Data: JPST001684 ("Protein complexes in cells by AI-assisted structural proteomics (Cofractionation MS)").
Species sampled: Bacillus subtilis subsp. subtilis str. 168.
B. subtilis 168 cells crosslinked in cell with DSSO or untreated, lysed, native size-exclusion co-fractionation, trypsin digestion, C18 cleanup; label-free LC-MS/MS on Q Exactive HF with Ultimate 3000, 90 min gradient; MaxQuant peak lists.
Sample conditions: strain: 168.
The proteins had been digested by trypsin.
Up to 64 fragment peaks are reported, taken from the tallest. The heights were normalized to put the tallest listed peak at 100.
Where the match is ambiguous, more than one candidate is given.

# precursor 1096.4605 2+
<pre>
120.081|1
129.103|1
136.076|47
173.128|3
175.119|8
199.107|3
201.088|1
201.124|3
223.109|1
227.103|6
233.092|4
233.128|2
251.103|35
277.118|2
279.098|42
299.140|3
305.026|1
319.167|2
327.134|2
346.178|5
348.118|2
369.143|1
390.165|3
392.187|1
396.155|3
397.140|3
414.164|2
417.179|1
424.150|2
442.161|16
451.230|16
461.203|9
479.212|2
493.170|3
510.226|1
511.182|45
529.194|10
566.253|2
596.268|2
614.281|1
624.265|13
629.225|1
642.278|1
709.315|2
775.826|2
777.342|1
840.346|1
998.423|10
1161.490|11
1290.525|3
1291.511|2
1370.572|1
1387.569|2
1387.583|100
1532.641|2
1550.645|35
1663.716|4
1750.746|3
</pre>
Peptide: DYYSIYPEYGTME(me)DFER, probable
Mods: methylation on E13 | Matched intensity: 89% | Bond coverage: 13 of 16 | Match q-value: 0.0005 | From protein: Trehalose-6-phosphate hydrolase (treA, P39795) | Observed mass: 2190.906 Da | Stretches of unproven order: D1-Y2, G10-T11, F15-E16
Labelled peaks:
m/z 120.081: imm(F)
m/z 136.076: imm(Y)
m/z 173.128: SI-CO internal
m/z 175.119: y1
m/z 199.107: PE-CO internal
m/z 201.124: SI internal
m/z 227.103: PE internal
m/z 251.103: a2
m/z 277.118: FE internal
m/z 279.098: b2
m/z 299.140: YY-CO internal
m/z 327.134: YY internal
m/z 390.165: YPE internal
m/z 414.164: a3
m/z 424.150: b3-H2O
m/z 442.161: b3
m/z 451.230: y3
m/z 511.182: b4-H2O
m/z 529.194: b4
m/z 566.253: y4
m/z 614.281: a5
m/z 624.265: b5-H2O
m/z 642.278: b5
m/z 709.315: y5
m/z 775.826: y12^2+
m/z 840.346: y6
m/z 998.423: y8
m/z 1161.490: y9
m/z 1290.525: y10
m/z 1387.583: y11
m/z 1532.641: y12-H2O
m/z 1550.645: y12
m/z 1663.716: y13
m/z 1750.746: y14